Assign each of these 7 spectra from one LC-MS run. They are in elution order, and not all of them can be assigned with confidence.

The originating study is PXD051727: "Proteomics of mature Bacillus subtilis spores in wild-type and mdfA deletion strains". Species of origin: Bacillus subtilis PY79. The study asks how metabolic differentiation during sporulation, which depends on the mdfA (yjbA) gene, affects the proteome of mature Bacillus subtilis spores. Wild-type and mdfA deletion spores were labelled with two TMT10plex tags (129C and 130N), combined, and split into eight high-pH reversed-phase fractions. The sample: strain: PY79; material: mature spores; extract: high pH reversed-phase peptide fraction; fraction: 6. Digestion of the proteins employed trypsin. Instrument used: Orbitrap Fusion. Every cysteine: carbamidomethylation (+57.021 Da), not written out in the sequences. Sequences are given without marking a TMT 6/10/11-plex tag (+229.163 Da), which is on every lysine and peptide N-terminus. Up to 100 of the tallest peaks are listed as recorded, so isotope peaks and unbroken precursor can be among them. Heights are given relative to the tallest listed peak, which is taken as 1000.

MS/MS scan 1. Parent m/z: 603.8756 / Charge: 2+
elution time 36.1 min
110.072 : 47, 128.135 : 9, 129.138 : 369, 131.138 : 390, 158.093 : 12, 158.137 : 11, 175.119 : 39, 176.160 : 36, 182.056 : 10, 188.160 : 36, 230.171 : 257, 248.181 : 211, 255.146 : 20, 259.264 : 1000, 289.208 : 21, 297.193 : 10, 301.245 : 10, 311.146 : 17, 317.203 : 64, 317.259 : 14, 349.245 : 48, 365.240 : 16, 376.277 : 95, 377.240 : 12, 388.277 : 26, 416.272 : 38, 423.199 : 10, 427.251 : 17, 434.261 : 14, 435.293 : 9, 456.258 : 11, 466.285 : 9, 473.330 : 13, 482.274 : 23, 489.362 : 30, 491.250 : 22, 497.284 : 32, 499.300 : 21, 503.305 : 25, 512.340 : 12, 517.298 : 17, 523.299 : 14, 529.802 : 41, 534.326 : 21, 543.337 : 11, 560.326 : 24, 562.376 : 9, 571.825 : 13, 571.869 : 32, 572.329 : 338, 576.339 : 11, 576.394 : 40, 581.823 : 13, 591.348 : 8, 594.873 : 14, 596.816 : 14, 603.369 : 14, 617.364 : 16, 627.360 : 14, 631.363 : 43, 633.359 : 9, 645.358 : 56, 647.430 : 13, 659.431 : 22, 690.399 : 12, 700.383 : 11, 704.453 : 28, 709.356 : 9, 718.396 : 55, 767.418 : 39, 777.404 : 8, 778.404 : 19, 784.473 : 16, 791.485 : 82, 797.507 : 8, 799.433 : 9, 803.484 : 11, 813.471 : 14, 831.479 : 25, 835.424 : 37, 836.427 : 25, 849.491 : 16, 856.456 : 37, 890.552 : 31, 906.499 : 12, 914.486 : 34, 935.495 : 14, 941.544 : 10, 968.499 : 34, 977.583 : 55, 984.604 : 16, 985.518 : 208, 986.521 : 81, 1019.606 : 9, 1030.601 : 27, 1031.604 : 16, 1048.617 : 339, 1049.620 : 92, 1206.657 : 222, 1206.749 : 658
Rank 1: SVSGASLK, probable
Fragment assignments: 376.277 (y1), 489.362 (y2), 576.394 (y3), 647.430 (y4), 704.453 (y5), 791.485 (y6), 890.552 (y7), 317.203 (b1), 416.272 (b2), 503.305 (b3), 560.326 (b4), 631.363 (b5), 718.396 (b6), 831.479 (b7), 700.383 (b6-H2O), 813.471 (b7-H2O), 289.208 (a1), 388.277 (a2), 603.369 (a5), 690.399 (a6), 803.484 (a7), 594.873 (precursor-H2O²⁺), 1206.749 (precursor), 230.171 (tag ion), 128.135 (reporter ion), 129.138 (reporter ion), 131.138 (reporter ion)

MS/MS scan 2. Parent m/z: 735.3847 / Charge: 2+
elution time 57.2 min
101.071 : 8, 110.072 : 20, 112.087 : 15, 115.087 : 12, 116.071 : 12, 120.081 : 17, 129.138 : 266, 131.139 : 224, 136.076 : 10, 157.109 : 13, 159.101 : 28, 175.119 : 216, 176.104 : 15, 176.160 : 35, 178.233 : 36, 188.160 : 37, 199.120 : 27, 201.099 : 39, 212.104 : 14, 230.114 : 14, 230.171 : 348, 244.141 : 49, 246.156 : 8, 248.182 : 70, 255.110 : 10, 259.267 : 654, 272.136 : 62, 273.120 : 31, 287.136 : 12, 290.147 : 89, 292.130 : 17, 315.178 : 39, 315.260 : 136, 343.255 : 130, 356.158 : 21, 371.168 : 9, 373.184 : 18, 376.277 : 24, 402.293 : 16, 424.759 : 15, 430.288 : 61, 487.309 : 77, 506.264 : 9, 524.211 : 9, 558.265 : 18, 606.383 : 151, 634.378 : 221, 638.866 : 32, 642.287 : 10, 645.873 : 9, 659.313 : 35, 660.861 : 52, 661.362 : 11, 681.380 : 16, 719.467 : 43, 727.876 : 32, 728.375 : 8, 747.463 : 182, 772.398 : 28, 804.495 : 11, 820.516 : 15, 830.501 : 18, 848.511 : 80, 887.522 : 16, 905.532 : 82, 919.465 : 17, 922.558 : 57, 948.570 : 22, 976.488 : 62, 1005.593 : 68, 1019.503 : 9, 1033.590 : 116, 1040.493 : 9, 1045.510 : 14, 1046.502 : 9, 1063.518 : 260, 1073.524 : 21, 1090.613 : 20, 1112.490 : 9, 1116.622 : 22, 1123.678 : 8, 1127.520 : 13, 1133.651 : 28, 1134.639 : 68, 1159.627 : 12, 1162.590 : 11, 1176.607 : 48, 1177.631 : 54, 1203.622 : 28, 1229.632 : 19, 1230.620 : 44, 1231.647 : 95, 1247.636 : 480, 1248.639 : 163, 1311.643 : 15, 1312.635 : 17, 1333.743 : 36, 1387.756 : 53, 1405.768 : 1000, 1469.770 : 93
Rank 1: ISGFITGQM[Oxidation]N[Deamidated]R, confident
Fragment assignments: 175.119 (y1), 290.147 (y2), 1040.493 (y9), 1127.520 (y10), 343.255 (b1), 430.288 (b2), 487.309 (b3), 634.378 (b4), 747.463 (b5), 848.511 (b6), 905.532 (b7), 1033.590 (b8), 157.109 (y1-H2O), 272.136 (y2-H2O), 273.120 (y2-NH3), 373.184 (y3-CH4SO), 558.265 (y5-CH4SO), 659.313 (y6-CH4SO), 772.398 (y7-CH4SO), 919.465 (y8-CH4SO), 976.488 (y9-CH4SO), 1063.518 (y10-CH4SO), 830.501 (b6-H2O), 887.522 (b7-H2O), 1116.622 (b9-CH4SO), 315.260 (a1), 402.293 (a2), 606.383 (a4), 719.467 (a5), 820.516 (a6), 1005.593 (a8), 1469.770 (precursor), 287.136 (internal TGQ), 292.130 (internal SGF), 101.071 (immonium Q), 112.087 (immonium R-NH3), 120.081 (immonium F), 230.171 (tag ion), 129.138 (reporter ion), 131.139 (reporter ion)

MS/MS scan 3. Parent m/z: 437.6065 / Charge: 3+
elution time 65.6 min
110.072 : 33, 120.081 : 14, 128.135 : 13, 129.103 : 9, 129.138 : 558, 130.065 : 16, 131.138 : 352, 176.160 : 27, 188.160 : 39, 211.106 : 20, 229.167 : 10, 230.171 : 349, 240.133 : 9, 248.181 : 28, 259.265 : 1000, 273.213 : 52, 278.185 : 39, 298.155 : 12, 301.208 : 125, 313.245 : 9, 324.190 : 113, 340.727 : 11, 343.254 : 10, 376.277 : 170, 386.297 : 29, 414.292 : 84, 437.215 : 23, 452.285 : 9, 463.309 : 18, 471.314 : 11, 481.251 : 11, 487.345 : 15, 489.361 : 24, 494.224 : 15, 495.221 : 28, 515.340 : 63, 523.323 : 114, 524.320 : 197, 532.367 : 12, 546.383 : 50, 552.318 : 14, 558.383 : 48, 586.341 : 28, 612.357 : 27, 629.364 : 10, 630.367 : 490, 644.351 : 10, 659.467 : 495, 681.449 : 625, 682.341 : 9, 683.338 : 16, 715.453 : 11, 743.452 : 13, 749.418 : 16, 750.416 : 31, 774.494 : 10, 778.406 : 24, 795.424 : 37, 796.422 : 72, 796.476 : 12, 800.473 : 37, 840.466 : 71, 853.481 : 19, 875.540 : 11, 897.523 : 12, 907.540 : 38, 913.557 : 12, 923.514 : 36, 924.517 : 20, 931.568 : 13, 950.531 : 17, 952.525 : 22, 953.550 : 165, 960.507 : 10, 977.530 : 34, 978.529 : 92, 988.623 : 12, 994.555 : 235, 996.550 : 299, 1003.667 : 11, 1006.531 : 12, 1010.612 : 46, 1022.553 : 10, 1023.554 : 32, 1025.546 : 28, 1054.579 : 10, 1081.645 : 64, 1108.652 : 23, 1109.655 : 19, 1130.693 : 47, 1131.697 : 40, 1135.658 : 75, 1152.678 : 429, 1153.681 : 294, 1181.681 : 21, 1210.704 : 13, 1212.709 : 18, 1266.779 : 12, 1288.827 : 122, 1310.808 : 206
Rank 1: ALTDLGIK, carrying a sodium ion in place of a proton (+21.982 Da) at an undetermined site, probable
Fragment assignments: 376.277 (y1), 489.361 (y2), 546.383 (y3), 659.467 (y4), 796.476 (y5), 897.523 (y6), 1010.612 (y7), 301.208 (b1), 414.292 (b2), 515.340 (b3), 273.213 (a1), 386.297 (a2), 487.345 (a3), 1310.808 (precursor), 230.171 (tag ion), 128.135 (reporter ion), 129.138 (reporter ion), 131.138 (reporter ion)

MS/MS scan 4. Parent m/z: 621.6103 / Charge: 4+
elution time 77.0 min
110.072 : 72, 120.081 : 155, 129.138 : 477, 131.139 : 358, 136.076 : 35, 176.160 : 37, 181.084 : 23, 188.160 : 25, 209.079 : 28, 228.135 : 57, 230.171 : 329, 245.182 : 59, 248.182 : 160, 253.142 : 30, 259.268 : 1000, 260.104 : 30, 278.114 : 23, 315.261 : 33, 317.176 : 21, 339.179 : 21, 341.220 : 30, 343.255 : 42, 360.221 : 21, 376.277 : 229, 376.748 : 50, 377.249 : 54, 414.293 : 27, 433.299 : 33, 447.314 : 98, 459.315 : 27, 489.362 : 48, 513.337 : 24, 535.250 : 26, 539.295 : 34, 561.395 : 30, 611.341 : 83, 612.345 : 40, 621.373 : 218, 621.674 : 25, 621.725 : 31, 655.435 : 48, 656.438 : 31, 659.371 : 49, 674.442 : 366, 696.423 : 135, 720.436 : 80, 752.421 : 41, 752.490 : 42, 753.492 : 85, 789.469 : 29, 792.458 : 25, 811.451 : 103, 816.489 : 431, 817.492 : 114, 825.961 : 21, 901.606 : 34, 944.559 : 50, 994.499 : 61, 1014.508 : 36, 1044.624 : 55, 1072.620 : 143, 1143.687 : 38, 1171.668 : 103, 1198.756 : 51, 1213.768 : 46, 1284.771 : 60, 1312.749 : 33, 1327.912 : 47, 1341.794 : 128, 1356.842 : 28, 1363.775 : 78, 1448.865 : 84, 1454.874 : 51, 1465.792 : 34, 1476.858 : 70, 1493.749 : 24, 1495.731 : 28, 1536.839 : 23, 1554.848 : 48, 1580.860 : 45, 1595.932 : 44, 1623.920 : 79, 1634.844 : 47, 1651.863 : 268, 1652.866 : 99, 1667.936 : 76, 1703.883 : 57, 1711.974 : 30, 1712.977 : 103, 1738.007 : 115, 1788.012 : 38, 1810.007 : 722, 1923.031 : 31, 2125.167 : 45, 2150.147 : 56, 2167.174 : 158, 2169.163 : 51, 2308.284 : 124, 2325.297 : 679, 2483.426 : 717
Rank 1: NKDQQVLGLFADGGLAK with a sodium ion in place of a proton (+21.982 Da); the site is not settled, probable
Fragment assignments: 376.277 (y1), 447.314 (y2), 674.442 (y5), 811.451 (y6), 1312.749 (y11), 1667.936 (y14), 944.559 (b4), 1072.620 (b5), 1284.771 (b7), 1341.794 (b8), 1454.874 (b9), 1810.007 (b12), 825.961 (y14-NH3²⁺), 1044.624 (a5), 2483.426 (precursor), 228.135 (internal GGL), 341.220 (internal QVL), 120.081 (immonium F), 230.171 (tag ion), 129.138 (reporter ion), 131.139 (reporter ion)

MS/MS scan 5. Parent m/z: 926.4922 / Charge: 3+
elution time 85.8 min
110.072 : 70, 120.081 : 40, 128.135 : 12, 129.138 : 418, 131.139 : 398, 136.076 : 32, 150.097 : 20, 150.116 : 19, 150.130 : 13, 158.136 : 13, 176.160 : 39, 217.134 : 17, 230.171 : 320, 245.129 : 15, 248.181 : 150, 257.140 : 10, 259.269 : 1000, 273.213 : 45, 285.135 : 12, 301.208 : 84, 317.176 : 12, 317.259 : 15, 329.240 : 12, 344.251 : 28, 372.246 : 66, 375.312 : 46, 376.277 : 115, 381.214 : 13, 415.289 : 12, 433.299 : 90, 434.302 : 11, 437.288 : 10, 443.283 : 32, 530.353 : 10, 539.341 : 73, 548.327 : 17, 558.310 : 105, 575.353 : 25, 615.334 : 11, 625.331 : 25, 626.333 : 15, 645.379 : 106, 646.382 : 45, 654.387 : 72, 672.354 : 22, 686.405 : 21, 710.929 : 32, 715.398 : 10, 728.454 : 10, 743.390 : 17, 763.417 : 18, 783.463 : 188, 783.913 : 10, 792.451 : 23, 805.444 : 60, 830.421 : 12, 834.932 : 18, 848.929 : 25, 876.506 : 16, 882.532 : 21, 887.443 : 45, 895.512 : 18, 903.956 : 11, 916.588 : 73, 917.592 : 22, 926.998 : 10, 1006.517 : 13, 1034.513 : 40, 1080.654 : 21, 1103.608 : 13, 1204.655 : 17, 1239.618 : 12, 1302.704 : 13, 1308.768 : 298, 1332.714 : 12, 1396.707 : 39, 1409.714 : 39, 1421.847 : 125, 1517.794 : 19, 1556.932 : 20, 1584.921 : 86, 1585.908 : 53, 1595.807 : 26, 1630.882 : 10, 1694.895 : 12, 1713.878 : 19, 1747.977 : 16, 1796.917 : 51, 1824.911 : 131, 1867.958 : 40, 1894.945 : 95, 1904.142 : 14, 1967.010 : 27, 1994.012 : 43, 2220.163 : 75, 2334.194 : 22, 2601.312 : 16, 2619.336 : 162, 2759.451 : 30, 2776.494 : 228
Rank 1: none found

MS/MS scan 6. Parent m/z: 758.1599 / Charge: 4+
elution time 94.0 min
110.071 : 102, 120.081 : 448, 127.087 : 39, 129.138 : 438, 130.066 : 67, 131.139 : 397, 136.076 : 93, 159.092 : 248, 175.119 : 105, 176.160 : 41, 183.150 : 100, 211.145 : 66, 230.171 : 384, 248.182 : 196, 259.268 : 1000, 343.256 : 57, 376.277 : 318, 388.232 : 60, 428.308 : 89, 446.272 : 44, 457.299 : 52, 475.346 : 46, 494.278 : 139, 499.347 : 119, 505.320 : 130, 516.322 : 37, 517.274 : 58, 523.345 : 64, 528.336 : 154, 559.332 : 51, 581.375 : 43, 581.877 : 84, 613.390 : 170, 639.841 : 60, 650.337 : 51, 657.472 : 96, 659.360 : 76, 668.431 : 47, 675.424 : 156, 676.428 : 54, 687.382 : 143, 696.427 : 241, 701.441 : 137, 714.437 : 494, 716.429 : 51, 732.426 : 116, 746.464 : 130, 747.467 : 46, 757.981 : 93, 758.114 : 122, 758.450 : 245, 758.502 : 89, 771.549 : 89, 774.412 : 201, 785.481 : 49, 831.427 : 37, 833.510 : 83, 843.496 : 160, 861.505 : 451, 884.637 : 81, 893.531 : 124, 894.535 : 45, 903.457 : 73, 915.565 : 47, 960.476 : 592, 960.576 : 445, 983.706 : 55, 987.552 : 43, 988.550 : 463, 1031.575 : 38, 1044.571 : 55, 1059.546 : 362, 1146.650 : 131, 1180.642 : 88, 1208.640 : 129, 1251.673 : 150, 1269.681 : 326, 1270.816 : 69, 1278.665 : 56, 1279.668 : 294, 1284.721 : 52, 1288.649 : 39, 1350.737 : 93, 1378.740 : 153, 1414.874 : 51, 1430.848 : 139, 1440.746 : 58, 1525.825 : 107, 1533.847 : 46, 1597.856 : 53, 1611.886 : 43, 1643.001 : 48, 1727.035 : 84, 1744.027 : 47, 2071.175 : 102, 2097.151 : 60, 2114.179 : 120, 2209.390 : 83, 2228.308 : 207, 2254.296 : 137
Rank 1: VVANTFVWTGGVQGNPLVGESGLEVNR selected as M+1, confident
Fragment assignments: 175.119 (y1), 388.232 (y3), 517.274 (y4), 687.382 (y6), 774.412 (y7), 903.457 (y8), 960.476 (y9), 1059.546 (y10), 1269.681 (y12), 1440.746 (y14), 428.308 (b2), 499.347 (b3), 613.390 (b4), 714.437 (b5), 861.505 (b6), 960.576 (b7), 1146.650 (b8), 1251.673 (y12-H2O), 696.427 (b5-H2O), 843.496 (b6-H2O), 833.510 (a6), 183.150 (internal PL-CO), 211.145 (internal PL), 120.081 (immonium F), 159.092 (immonium W), 230.171 (tag ion), 129.138 (reporter ion), 131.139 (reporter ion)

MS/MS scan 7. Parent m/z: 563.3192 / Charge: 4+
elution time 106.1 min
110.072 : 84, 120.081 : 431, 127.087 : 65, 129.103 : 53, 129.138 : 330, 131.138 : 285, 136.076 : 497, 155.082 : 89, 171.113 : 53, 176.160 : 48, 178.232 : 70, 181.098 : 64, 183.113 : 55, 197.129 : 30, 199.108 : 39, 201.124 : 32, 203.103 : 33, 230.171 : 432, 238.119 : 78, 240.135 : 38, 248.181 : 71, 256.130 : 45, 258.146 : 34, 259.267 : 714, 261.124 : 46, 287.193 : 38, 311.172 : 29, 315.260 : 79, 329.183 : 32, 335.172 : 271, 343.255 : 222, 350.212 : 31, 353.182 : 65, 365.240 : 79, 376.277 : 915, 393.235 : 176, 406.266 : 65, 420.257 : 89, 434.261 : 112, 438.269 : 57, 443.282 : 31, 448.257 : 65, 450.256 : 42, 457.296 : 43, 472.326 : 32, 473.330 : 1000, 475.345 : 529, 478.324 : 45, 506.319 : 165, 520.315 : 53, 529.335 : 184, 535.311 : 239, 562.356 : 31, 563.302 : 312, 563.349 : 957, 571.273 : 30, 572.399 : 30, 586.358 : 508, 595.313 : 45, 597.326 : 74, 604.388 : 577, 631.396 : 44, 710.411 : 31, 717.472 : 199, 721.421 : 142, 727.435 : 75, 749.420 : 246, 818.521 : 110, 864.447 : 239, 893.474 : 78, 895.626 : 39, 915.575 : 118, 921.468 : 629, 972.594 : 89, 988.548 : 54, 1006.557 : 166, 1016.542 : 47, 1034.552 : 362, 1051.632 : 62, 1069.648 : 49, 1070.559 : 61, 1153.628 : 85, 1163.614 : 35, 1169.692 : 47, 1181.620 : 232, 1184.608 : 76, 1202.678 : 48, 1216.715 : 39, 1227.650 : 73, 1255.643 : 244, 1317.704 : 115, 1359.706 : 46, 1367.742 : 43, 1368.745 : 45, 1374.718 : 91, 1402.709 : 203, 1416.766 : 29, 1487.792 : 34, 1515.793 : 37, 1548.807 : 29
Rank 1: LWGYN[Deamidated]GLFPGPTIEVK, confident
Fragment assignments: 376.277 (y1), 475.345 (y2), 604.388 (y3), 717.472 (y4), 818.521 (y5), 915.575 (y6), 972.594 (y7), 1069.648 (y8), 1216.715 (y9), 343.255 (b1), 529.335 (b2), 586.358 (b3), 749.420 (b4), 864.447 (b5), 921.468 (b6), 1034.552 (b7), 1181.620 (b8), 1051.632 (y8-H2O), 1016.542 (b7-H2O), 1163.614 (b8-H2O), 1515.793 (b12-H2O), 315.260 (a1), 721.421 (a4), 893.474 (a6), 1006.557 (a7), 1153.628 (a8), 127.087 (internal PG-CO), 155.082 (internal PG), 171.113 (internal GL), 181.098 (internal PT-H2O), 199.108 (internal PT), 238.119 (internal GPT-H2O), 256.130 (internal GPT), 353.182 (internal PGPT), 595.313 (internal PGPTIE), 120.081 (immonium F), 136.076 (immonium Y), 230.171 (tag ion), 129.138 (reporter ion), 131.138 (reporter ion)